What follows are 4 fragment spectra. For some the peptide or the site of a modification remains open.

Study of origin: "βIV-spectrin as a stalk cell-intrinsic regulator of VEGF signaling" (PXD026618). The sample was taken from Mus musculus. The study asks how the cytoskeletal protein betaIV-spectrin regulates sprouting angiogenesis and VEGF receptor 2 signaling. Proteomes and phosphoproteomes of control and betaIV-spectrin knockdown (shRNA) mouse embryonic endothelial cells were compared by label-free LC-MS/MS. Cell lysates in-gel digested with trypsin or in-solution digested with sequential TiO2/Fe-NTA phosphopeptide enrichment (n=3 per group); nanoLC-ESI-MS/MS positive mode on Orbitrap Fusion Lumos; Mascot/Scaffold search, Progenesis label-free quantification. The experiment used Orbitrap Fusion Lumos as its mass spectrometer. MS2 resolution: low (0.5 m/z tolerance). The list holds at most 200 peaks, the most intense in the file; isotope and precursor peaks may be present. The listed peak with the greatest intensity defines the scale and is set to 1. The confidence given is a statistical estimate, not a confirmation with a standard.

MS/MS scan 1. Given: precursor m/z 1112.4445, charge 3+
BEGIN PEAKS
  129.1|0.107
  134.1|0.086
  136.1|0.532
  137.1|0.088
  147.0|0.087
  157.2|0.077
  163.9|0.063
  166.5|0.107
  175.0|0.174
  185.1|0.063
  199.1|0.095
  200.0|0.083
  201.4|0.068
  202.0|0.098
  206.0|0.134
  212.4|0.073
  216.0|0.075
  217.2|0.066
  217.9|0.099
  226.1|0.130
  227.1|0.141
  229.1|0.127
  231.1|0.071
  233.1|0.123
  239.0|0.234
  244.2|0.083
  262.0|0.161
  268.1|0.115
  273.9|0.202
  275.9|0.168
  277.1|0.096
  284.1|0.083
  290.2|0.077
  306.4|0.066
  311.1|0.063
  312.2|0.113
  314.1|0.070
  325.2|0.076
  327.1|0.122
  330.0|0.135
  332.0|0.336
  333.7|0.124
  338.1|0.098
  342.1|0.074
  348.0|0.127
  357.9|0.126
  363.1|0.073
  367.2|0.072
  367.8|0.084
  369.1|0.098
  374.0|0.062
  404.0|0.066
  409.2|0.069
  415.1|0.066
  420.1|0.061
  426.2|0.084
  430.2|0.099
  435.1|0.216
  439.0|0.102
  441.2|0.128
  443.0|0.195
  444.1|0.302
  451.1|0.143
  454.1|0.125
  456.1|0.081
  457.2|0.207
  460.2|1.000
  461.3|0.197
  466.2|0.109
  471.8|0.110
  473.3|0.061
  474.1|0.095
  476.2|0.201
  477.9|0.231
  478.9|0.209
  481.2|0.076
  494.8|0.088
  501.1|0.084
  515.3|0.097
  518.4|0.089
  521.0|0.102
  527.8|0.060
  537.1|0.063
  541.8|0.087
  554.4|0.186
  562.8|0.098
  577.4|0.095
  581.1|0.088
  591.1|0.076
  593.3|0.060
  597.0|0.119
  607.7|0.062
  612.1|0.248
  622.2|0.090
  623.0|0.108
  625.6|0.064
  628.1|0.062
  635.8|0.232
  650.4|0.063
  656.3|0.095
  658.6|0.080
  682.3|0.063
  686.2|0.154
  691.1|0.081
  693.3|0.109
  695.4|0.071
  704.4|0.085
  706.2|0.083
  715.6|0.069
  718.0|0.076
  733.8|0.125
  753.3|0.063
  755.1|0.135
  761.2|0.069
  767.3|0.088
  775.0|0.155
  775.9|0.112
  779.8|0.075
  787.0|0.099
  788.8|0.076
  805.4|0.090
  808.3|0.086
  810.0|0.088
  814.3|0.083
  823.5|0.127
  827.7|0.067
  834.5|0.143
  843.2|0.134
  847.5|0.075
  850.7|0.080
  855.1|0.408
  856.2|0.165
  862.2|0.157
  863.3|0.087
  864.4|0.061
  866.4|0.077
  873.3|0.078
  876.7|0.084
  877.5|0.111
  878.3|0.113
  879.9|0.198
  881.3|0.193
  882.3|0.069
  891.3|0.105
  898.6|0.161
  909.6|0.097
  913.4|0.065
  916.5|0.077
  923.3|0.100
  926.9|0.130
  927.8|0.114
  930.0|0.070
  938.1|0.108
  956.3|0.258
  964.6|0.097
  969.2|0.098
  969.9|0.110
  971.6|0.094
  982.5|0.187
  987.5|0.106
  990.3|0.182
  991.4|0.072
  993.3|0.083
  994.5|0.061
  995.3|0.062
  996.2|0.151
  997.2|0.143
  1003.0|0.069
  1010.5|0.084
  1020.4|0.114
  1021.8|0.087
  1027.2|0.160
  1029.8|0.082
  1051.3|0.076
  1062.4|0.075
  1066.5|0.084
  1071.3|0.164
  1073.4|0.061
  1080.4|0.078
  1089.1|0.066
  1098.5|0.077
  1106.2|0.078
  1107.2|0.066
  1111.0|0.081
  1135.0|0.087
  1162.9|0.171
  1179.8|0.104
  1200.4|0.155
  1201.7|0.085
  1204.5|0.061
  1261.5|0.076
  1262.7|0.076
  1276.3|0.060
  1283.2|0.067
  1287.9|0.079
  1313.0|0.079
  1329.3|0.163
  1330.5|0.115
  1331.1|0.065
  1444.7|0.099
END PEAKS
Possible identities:
1) THAVS[Phospho]VSETDDY[Phospho]AEIIDEEDTYTMPSTR [0.50]
2) THAVS[Phospho]VSET[Phospho]DDYAEIIDEEDTYTMPSTR [0.10]
3) T[Phospho]HAVSVSETDDY[Phospho]AEIIDEEDTYTMPSTR [0.10]
4) THAVS[Phospho]VS[Phospho]ETDDYAEIIDEEDTYTMPSTR [0.10]
Marked peaks, taking the likeliest candidate: 175.0 y1; 275.9 y2; 363.1 y3; 460.2 y4; 591.1 y5; 855.1 y7; 956.3 y8; 1071.3 y9; 1200.4 y10; 1329.3 y11; 1444.7 y12; 1331.1 y22++; 239.0 b2; 409.2 b4; 891.3 b8; 873.3 b8-H2O; 562.8 b11-H3PO4++; 136.1 Imm-Y; 461.3 y4 M+1; 856.2 y7 M+1

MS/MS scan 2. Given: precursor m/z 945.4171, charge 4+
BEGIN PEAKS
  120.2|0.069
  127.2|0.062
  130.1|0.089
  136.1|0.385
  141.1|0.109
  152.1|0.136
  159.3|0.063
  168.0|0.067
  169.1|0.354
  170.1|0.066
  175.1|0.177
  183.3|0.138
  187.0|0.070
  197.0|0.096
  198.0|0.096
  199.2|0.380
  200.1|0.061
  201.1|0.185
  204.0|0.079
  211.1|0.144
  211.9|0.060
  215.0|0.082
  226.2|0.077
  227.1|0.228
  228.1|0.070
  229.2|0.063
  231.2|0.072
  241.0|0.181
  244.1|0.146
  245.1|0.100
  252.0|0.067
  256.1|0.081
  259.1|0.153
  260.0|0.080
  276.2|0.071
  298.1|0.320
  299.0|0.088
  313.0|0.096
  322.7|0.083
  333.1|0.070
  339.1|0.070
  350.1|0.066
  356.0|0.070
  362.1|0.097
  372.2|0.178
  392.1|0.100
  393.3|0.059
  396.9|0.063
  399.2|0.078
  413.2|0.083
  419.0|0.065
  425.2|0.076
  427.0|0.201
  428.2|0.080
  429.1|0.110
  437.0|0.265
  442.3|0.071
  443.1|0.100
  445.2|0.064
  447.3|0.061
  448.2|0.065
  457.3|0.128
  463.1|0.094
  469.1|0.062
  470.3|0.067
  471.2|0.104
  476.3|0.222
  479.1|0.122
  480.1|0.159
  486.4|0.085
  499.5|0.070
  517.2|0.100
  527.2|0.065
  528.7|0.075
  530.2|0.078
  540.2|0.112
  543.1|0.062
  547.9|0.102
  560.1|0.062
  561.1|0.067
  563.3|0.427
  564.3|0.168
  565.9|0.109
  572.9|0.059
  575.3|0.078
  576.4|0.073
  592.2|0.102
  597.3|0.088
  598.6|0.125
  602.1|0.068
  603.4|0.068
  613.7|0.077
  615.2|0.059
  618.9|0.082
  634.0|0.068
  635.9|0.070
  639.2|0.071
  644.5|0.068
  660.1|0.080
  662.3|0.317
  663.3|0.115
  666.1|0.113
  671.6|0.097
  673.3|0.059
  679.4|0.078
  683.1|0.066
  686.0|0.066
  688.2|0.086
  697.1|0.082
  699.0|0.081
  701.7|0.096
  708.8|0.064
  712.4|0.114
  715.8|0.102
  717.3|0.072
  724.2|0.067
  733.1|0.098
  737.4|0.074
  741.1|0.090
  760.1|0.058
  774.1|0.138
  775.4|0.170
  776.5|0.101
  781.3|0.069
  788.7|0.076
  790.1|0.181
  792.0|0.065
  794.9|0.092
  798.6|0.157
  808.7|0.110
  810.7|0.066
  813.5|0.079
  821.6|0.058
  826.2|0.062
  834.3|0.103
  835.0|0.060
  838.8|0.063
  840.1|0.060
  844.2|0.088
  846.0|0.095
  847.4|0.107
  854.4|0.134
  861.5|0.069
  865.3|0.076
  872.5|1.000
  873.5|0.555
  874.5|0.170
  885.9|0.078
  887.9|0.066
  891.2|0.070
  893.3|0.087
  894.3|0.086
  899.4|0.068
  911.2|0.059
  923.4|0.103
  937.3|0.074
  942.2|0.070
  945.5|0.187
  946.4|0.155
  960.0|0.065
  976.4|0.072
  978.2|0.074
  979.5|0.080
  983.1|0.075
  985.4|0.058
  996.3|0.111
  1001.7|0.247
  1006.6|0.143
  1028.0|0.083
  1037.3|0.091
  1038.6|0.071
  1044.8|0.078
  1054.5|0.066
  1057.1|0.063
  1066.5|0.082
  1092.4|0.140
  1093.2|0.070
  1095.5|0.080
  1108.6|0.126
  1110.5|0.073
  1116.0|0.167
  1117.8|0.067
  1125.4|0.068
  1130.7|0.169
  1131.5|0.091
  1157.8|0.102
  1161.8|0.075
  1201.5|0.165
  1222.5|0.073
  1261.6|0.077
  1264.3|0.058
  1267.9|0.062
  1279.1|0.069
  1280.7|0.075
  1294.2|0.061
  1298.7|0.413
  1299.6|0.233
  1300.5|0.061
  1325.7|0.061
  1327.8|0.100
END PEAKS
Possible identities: unidentified

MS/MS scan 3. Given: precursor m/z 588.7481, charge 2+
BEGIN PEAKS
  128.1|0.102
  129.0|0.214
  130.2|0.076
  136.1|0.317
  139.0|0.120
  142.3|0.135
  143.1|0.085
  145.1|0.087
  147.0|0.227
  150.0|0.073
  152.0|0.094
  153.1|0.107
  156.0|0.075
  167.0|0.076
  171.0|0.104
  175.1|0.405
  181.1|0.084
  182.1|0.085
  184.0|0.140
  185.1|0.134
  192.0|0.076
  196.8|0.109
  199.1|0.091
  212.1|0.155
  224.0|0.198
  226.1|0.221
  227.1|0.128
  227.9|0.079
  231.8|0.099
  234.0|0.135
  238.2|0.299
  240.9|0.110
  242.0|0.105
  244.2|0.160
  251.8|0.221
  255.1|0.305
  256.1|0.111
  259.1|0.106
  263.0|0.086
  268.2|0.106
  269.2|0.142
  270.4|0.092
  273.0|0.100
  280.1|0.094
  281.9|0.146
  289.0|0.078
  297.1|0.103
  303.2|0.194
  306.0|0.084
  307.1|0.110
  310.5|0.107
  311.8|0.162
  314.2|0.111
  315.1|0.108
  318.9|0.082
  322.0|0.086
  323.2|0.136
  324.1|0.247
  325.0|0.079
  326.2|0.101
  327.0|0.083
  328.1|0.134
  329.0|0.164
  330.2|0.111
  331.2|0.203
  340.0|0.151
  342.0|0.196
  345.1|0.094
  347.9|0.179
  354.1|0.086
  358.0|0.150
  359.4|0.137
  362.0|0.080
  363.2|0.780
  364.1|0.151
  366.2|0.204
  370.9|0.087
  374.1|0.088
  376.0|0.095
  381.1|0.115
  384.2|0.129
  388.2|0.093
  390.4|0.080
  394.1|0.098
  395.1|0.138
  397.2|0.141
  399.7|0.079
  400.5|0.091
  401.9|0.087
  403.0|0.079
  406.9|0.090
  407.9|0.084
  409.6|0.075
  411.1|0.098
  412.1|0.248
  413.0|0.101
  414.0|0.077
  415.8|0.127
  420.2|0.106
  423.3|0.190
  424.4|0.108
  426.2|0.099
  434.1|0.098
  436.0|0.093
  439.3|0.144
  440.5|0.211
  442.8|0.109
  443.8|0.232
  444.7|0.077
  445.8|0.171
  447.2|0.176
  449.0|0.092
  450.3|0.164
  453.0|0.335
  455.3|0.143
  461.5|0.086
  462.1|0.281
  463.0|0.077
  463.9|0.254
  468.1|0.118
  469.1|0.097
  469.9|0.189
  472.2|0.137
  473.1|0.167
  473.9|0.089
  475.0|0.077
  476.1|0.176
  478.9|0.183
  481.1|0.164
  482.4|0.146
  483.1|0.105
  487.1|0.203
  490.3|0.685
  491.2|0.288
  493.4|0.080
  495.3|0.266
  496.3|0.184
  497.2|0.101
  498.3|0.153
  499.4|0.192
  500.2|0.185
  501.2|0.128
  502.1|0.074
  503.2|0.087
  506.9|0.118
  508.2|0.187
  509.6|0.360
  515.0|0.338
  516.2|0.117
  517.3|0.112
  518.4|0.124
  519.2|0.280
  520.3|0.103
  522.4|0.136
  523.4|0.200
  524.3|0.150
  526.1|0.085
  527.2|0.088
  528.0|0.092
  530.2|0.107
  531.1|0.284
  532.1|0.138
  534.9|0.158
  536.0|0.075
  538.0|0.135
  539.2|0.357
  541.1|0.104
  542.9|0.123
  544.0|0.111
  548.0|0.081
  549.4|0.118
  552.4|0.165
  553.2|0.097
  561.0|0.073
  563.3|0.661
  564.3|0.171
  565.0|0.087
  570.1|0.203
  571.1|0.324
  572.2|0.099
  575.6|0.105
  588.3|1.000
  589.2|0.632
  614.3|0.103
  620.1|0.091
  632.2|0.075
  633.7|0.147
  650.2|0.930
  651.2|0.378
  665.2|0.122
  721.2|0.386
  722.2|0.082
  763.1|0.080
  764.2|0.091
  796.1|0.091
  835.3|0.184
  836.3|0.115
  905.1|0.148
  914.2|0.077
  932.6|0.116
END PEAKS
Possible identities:
1) SS[Phospho]SNASTVSTR [0.60]
2) S[Phospho]SSNASTVSTR [0.30]
3) SSS[Phospho]NASTVSTR [0.10]
Marked peaks, taking the likeliest candidate: 175.1 y1; 363.2 y3; 462.1 y4; 563.3 y5; 650.2 y6; 721.2 y7; 835.3 y8; 255.1 b2; 342.0 b3; 527.2 b5; 244.2 b3-H3PO4; 364.1 y3 M+1; 463.0 y4 M+1; 564.3 y5 M+1; 651.2 y6 M+1; 722.2 y7 M+1; 836.3 y8 M+1

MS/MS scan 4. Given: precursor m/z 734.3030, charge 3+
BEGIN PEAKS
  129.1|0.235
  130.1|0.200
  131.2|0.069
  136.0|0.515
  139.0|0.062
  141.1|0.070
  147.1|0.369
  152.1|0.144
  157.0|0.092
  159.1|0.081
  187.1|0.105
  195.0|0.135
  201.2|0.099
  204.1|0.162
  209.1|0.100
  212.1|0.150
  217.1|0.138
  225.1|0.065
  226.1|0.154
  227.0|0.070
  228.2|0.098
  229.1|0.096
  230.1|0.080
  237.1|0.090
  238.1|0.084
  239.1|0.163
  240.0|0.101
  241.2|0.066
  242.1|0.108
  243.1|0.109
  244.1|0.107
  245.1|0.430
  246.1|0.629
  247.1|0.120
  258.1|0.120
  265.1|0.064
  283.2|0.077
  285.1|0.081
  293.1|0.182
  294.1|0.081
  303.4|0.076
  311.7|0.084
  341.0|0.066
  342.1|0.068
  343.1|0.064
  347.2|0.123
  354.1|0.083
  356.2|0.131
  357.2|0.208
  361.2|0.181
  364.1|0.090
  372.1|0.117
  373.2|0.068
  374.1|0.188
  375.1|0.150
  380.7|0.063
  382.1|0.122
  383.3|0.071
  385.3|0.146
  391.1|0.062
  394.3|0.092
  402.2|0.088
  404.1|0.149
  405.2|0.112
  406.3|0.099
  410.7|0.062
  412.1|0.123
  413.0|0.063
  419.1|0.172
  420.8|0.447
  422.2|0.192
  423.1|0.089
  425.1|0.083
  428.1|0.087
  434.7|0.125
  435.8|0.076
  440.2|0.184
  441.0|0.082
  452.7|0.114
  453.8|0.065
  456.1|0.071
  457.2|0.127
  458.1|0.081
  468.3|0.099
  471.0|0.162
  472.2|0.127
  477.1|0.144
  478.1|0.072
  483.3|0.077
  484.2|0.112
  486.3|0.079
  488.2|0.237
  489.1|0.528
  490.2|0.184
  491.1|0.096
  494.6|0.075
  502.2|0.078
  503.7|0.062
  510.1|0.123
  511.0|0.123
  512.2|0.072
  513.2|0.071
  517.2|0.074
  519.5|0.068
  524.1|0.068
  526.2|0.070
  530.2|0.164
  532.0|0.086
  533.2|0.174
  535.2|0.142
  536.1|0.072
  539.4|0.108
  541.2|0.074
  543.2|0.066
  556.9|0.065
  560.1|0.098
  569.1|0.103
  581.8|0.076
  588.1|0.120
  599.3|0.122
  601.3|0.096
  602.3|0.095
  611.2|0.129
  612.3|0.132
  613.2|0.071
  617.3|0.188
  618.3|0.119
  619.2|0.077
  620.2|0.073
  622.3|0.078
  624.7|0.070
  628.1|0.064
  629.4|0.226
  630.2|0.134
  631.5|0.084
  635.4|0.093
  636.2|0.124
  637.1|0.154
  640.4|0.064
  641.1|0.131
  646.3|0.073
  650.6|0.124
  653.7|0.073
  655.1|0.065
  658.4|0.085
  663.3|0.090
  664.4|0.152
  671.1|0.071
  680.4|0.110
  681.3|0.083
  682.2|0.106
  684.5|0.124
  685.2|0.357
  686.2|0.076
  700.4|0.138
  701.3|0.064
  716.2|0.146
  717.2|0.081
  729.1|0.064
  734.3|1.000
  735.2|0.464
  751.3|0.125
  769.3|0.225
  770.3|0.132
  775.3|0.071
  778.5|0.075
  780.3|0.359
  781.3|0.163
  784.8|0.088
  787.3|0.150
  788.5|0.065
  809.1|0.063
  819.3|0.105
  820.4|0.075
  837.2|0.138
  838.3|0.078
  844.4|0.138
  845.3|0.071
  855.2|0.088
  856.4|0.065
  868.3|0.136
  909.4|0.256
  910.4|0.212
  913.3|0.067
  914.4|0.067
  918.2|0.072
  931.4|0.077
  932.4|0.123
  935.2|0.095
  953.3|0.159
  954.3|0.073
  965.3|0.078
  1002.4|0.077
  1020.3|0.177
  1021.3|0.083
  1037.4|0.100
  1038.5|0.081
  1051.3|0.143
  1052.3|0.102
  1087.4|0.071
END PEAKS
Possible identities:
1) SS[Phospho]PKS[Phospho]SDSDLQEYELEVK [0.25]
2) SS[Phospho]PKSS[Phospho]DSDLQEYELEVK [0.25]
3) S[Phospho]S[Phospho]PKSSDSDLQEYELEVK [0.20]
4) SS[Phospho]PKSSDS[Phospho]DLQEYELEVK [0.10]
Marked peaks, taking the likeliest candidate: 147.1 y1; 246.1 y2; 488.2 y4; 617.3 y5; 780.3 y6; 909.4 y7; 1037.4 y8; 1051.3 b9; 526.2 b9++; 129.1 y1-H2O; 357.2 y3-H2O; 157.0 b2-H3PO4; 636.2 b6-H3PO4; 136.0 Imm-Y; 781.3 y6 M+1; 1038.5 y8 M+1; 1052.3 b9 M+1